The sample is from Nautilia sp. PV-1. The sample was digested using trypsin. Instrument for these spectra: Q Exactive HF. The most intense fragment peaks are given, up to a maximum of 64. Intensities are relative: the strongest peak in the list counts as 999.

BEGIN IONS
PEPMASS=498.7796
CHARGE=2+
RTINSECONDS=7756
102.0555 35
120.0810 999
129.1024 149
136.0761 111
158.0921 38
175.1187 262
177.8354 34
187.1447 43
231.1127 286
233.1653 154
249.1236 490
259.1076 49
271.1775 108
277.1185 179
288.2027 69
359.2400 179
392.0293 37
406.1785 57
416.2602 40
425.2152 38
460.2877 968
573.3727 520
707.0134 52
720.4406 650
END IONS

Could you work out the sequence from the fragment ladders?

The precursor ion (m/z 498.7796, charge 2+) has a neutral mass of 995.545 Da.

Here is the y series, read from the C-terminus and starting from water plus a proton (19.018):
y1 175.1187: +156.1009 = R
y2 288.2027: +113.0840 = L/I
y3 359.2400: +71.0373 = A
y4 460.2877: +101.0477 = T
y5 573.3727: +113.0850 = L/I
y6 720.4406: +147.0679 = F
From the last y ion to the intact peptide (MH+): 276.11 = perhaps E + F (order unknown)

From these steps alone: (276.11 Da)FLTALR. Leu and Ile weigh the same, so both are written L.

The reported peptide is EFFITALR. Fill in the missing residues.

- EF: calculated 276.111, observed 276.11
Its calculated mass is 995.544 Da, and the precursor gives 995.545.

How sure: firm, 99%
Marked peaks: imm. F at 120.0810; y4 at 460.2877; y6 at 720.4406; y5 at 573.3727; a2 at 249.1236; y1 at 175.1187; b2 at 277.1185; y3 at 359.2400; y2-NH3 at 271.1775; y2 at 288.2027; b3-H2O at 406.1785; b2-H2O at 259.1076; y1-NH3 at 158.0921; a1 at 102.0555